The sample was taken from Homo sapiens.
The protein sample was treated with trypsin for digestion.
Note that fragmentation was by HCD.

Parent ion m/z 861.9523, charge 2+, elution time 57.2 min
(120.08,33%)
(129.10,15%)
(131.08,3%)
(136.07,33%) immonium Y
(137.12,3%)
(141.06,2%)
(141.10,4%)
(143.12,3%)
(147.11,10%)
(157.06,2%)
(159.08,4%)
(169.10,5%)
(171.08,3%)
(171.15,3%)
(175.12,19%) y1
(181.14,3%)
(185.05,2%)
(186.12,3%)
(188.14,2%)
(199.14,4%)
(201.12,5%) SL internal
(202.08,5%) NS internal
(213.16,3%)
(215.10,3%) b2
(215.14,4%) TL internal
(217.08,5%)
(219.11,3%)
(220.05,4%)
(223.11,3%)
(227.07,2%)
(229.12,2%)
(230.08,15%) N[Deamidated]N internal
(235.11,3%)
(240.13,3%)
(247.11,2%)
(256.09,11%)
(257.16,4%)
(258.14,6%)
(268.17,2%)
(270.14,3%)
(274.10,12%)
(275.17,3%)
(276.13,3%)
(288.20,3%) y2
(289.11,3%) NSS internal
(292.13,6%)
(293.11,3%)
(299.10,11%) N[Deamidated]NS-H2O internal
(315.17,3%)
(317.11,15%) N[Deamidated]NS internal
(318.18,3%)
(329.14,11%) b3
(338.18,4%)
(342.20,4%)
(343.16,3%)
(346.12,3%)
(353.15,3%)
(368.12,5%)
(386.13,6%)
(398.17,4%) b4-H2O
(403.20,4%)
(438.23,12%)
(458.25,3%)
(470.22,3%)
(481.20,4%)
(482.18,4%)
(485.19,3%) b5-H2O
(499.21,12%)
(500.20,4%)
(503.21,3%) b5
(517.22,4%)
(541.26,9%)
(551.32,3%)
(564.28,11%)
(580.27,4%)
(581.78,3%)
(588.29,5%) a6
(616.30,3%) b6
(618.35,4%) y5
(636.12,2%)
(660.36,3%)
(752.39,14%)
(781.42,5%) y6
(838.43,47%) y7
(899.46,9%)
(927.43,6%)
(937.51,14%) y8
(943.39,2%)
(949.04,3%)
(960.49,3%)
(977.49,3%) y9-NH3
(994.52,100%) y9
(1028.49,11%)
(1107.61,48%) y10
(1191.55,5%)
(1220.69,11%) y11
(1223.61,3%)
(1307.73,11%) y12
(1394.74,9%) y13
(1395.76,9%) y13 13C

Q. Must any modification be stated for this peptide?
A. Yes, the peptide is modified: deamidation on N2.

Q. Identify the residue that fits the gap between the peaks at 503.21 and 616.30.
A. Delta = 113.09; match: leucine or isoleucine (L/I) (residue mass 113.08).

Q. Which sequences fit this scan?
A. VN[Deamidated]NSSLIGVGYTQTLR
Estimated probability: 95%
Alternatives: none

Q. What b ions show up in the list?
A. b2, b3, b5 and b6.

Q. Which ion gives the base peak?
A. m/z 994.52, ion y9, the last 9 residues (GVGYTQTLR), charge 1+.